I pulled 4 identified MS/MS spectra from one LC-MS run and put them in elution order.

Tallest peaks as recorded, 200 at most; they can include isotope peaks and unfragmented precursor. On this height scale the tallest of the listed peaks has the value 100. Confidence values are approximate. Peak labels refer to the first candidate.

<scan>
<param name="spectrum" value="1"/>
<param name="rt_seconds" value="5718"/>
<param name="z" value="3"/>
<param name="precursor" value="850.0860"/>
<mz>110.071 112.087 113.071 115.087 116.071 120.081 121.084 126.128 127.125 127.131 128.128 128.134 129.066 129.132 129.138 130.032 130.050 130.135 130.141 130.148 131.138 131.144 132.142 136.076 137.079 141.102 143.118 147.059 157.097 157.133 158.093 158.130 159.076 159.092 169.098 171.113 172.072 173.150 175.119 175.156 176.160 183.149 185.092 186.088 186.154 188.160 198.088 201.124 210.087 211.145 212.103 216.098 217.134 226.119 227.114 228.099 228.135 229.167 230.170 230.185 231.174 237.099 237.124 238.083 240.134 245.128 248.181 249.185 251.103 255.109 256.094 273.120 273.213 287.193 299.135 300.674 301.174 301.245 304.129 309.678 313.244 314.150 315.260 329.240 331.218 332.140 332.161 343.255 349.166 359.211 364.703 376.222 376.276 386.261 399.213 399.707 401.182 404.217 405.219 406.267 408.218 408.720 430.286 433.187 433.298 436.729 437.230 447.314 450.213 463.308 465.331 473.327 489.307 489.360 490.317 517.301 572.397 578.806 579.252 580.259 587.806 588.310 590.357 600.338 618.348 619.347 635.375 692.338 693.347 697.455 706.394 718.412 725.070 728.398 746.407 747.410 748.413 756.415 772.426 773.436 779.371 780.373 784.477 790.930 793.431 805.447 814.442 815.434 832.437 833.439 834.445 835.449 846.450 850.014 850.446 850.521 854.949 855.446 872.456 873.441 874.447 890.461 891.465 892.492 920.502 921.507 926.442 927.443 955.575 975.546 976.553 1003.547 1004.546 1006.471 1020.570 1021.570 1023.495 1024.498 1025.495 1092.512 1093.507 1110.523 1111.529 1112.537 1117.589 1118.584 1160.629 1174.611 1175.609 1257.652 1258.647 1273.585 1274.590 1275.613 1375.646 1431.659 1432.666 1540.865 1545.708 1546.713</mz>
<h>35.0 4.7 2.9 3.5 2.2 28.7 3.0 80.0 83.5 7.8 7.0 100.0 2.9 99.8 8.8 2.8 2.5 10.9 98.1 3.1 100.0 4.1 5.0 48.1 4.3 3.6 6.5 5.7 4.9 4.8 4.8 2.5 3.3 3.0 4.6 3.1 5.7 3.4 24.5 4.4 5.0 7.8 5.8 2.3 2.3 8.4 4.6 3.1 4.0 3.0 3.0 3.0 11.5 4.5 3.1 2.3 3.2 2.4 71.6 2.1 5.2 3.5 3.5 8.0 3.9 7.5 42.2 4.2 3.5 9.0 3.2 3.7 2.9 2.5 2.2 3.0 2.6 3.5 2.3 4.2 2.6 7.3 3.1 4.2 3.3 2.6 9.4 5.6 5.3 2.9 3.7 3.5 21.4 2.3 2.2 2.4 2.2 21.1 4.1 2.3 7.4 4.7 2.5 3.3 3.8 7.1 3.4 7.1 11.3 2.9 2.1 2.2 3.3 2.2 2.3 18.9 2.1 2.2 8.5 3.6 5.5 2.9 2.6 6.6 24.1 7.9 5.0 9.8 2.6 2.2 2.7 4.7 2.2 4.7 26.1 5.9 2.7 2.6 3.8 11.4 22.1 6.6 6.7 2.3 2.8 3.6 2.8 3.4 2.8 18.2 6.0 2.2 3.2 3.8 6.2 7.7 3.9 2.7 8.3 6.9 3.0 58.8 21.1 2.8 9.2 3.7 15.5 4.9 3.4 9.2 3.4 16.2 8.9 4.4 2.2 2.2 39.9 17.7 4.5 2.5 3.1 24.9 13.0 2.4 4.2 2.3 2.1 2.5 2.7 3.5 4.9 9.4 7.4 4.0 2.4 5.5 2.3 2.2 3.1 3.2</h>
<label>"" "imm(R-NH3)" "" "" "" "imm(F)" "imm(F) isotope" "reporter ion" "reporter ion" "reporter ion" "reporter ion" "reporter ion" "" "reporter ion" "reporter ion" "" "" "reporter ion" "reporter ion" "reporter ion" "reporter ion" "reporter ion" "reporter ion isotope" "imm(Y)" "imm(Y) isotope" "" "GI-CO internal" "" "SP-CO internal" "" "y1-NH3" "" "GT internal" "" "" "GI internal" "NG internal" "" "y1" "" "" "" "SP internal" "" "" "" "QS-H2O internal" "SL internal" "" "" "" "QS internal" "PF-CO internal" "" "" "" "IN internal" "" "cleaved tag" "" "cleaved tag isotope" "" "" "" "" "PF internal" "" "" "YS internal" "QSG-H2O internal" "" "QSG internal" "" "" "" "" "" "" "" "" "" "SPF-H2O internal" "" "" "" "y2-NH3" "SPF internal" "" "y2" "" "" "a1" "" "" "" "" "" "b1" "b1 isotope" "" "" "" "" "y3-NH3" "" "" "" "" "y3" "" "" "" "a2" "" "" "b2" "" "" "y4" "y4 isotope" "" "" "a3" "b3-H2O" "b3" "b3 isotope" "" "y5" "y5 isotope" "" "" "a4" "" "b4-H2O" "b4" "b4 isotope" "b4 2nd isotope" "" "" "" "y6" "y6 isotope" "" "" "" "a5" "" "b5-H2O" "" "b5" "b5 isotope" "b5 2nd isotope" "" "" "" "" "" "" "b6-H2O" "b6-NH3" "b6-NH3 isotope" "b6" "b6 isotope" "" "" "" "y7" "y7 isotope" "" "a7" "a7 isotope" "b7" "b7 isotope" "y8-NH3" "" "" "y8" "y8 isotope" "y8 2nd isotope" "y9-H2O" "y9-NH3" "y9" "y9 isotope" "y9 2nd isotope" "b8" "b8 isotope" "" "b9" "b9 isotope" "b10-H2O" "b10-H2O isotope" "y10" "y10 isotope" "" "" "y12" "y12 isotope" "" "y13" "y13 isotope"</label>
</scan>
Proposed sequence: [+229.1629]-C[+71.0371]LTQSGINGTYSPFSLETC[+71.0371]R
Confidence: fairly confident
Protein's organism: Homo sapiens

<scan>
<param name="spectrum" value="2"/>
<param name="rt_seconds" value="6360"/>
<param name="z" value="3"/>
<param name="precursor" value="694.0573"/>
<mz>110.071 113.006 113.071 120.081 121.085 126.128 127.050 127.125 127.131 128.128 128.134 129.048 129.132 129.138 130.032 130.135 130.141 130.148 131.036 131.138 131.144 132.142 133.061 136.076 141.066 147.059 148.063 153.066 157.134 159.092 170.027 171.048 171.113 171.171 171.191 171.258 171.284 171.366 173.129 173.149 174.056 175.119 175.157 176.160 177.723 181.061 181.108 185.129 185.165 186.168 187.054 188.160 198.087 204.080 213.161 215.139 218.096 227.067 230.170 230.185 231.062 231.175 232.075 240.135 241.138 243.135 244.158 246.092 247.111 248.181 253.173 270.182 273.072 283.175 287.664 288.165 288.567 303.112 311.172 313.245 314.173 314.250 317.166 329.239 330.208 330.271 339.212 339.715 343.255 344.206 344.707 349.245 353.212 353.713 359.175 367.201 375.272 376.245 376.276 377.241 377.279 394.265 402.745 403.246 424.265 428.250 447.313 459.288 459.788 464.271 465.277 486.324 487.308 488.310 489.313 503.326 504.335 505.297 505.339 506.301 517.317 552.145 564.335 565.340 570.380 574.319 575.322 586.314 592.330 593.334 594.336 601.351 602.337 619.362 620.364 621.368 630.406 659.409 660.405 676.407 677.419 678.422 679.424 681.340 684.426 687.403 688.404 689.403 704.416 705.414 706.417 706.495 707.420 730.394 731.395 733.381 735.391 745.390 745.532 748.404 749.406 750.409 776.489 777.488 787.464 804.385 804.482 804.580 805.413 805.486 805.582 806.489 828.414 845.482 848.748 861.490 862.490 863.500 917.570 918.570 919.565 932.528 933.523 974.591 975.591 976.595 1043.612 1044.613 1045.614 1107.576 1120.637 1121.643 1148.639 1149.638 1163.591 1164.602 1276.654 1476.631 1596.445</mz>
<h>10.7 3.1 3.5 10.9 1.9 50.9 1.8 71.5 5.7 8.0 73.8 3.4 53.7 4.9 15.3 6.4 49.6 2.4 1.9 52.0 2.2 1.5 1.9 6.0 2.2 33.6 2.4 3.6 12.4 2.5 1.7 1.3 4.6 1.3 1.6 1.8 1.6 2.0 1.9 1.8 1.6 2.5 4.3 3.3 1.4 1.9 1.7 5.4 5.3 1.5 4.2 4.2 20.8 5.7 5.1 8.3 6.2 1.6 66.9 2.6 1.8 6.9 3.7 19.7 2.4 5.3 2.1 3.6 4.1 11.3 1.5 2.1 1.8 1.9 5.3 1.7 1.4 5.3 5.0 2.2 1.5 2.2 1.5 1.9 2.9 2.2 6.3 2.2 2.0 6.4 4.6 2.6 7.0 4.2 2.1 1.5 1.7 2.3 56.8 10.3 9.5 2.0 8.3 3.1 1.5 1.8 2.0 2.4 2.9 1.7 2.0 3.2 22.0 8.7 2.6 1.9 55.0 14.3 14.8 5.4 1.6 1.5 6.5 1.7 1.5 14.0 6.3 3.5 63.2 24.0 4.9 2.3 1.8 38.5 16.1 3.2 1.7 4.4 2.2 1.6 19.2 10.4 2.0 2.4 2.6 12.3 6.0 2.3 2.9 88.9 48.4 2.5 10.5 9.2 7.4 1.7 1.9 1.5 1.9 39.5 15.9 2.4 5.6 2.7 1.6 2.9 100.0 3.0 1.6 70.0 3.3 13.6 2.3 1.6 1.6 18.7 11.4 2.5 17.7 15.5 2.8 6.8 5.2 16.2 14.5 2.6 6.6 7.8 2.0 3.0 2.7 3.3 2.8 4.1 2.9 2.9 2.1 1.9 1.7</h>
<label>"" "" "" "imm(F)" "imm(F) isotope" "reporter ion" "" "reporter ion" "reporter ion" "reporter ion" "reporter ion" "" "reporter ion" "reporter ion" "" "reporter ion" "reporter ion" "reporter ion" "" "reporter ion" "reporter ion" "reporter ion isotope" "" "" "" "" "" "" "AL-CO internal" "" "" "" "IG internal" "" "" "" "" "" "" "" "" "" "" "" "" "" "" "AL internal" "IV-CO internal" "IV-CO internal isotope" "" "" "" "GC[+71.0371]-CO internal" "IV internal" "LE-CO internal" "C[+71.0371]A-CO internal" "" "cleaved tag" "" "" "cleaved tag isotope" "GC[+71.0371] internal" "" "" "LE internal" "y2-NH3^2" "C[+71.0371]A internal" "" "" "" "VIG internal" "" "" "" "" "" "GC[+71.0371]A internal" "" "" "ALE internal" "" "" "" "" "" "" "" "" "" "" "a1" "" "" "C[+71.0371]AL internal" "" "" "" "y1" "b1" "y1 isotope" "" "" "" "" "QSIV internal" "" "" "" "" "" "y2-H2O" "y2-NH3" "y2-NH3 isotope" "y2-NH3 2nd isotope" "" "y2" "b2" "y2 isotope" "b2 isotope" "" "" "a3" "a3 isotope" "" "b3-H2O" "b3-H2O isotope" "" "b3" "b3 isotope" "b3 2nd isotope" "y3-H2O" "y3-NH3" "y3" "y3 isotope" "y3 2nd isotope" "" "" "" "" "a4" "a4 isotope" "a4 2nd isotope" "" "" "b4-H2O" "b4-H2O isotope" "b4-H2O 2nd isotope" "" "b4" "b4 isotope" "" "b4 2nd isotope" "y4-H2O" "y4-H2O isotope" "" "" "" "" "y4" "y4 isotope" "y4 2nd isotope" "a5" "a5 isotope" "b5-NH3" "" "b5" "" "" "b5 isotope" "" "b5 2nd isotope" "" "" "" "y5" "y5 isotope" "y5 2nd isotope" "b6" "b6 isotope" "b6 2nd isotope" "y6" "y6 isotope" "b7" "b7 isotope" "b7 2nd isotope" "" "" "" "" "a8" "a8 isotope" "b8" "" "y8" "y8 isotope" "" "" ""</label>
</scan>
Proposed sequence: [+229.1629]-FQSIVIGC[+71.0371]ALEDQK[+229.1629]
Confidence: fairly confident
Protein's organism: Homo sapiens

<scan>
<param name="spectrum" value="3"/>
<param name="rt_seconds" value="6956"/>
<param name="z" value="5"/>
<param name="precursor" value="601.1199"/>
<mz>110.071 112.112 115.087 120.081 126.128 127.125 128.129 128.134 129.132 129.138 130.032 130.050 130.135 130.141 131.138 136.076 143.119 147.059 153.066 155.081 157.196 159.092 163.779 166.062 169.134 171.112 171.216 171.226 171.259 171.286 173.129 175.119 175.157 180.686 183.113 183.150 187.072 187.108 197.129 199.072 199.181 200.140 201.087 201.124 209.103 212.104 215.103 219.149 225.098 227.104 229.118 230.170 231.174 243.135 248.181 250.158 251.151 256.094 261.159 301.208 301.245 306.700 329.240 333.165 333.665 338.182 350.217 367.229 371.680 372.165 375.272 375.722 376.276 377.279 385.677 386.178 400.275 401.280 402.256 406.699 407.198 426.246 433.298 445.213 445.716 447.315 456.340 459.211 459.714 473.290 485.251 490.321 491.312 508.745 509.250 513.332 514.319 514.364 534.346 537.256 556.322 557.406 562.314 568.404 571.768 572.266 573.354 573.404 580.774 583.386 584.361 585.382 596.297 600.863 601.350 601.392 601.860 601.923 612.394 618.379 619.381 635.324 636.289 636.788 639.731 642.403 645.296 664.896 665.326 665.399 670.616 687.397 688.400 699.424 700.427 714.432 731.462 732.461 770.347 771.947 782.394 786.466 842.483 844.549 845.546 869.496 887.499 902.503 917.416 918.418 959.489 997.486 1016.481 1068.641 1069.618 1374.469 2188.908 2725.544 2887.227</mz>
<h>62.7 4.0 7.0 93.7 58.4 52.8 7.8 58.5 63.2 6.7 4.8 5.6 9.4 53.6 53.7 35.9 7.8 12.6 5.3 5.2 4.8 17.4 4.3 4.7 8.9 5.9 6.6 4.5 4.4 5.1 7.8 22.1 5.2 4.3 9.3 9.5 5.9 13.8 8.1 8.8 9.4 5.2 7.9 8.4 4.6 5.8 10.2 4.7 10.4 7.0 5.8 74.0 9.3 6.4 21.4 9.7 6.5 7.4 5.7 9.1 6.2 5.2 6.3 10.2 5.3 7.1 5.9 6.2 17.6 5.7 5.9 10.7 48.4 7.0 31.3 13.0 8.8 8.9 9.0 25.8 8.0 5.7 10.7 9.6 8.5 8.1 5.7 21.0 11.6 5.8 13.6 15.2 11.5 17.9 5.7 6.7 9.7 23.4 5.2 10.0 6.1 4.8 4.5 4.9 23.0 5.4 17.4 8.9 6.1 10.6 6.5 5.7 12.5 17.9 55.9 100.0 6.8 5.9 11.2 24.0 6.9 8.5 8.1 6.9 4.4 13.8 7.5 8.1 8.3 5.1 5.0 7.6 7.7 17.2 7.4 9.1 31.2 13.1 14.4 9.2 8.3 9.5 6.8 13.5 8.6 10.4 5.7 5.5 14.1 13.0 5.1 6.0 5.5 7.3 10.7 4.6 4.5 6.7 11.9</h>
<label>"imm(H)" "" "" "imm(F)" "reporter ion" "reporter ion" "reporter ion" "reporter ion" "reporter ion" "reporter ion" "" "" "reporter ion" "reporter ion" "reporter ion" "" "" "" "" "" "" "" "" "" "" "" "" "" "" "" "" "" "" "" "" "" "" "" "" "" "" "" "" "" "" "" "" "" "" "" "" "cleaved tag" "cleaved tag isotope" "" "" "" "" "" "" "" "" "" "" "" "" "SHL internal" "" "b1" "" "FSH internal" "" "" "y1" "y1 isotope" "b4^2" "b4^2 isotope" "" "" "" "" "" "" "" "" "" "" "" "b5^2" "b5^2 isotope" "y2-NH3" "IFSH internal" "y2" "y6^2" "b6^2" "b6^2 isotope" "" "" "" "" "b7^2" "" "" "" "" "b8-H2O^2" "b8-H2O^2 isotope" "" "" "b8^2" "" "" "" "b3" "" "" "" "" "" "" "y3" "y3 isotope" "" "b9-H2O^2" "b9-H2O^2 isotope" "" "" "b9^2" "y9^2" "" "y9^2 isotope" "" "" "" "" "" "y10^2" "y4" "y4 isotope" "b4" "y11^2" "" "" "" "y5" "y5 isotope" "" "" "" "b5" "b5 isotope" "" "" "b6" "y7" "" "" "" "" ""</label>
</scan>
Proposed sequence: [+229.1629]-HNDC[+71.0371]FVGSEAVDVIFSHLIQNK[+229.1629]
Confidence: fairly confident
Protein's organism: Homo sapiens

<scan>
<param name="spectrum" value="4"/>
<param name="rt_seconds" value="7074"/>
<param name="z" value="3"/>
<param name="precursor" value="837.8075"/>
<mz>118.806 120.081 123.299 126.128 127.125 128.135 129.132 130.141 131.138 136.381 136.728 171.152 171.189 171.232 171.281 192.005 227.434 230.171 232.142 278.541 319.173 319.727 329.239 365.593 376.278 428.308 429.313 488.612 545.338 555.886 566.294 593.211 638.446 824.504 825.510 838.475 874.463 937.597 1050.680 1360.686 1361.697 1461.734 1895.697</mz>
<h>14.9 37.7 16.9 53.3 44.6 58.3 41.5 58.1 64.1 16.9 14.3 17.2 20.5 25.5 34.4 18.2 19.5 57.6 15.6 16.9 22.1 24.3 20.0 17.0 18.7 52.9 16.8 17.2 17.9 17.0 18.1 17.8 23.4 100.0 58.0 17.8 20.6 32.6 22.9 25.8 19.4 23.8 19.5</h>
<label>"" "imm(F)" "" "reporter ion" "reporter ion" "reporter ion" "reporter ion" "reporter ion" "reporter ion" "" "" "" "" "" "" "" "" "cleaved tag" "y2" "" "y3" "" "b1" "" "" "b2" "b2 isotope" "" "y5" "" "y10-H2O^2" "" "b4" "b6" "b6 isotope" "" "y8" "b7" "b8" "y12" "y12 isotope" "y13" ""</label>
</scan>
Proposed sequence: (tmt)-VVPLADIITPNQFEAELLSGR
Confidence: confident
Modified residues: a TMT 6/10/11-plex tag on the N-terminus; Error: +2.4 ppm; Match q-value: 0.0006; Protein's organism: Homo sapiens

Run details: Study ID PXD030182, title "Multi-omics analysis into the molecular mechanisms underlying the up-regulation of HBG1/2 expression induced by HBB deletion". Sample species: Homo sapiens. The study asks how homozygous knockout of HBB in the human erythroid progenitor cell line HUDEP2 leads to up-regulation of HBG1/2 (fetal globin). Wild-type and HBB-knockout cells (three biological replicates each) were compared by ATAC-seq, RNA-seq, TMT-labelled proteomics and TiO2-enriched phosphoproteomics. The sample: strain: HUDEP2; material: cells; mixed conditions: wild type and HBB knockout. enzyme=trypsin. MS2 spectra: HCD, acquired on LTQ Orbitrap.